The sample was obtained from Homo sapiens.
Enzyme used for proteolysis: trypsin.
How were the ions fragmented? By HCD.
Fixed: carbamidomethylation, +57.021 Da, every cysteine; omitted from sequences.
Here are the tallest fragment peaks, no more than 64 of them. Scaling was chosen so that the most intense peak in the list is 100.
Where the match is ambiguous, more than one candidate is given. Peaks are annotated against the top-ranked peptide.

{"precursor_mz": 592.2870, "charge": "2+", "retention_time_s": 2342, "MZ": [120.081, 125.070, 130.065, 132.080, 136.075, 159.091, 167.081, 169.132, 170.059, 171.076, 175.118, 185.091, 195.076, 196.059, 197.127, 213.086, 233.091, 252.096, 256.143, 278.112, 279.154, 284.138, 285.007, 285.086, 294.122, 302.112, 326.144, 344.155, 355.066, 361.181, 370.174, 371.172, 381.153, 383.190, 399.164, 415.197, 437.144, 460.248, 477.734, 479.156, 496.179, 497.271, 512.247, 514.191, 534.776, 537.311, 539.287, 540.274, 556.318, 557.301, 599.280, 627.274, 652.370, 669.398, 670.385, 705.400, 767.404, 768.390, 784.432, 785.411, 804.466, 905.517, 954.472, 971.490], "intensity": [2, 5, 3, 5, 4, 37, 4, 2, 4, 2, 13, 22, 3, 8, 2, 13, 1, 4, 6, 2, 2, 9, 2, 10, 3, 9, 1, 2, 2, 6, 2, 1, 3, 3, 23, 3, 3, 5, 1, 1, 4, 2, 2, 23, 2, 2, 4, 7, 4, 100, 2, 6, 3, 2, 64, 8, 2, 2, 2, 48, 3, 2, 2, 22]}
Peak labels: 159.091: immonium W | 169.132: int(PV-CO) | 175.118: y1 | 185.091: a2 | 195.076: b2-H2O | 197.127: int(PV) | 213.086: b2 | 256.143: int(PW-CO) | 279.154: y5++ | 284.138: int(PW) | 302.112: int(WD) | 344.155: y3-NH3 | 361.181: y3 | 371.172: a3 | 381.153: b3-H2O | 383.190: int(PVGQ(deam)) | 399.164: b3 | 415.197: int(WDL) | 460.248: y4 | 477.734: y8-NH3++ | 496.179: b4-H2O | 512.247: int(PWDL) | 514.191: b4 | 534.776: y9++ | 540.274: y5-NH3 | 557.301: y5 | 599.280: a5 | 627.274: b5 | 670.385: y6 | 767.404: y7-H2O | 768.390: y7-NH3 | 785.411: y7 | 954.472: y8-NH3 | 971.490: y8
Call: DPWDLPVGQ(deam)R (prob. 0.99)
PTMs: deamidation on Q9
Share of listed intensity explained: 82%
From protein: Carbohydrate sulfotransferase 14 (CHST14, Q8NCH0)
Measured neutral mass: 1182.559 Da
Order taken from the database: G8-Q9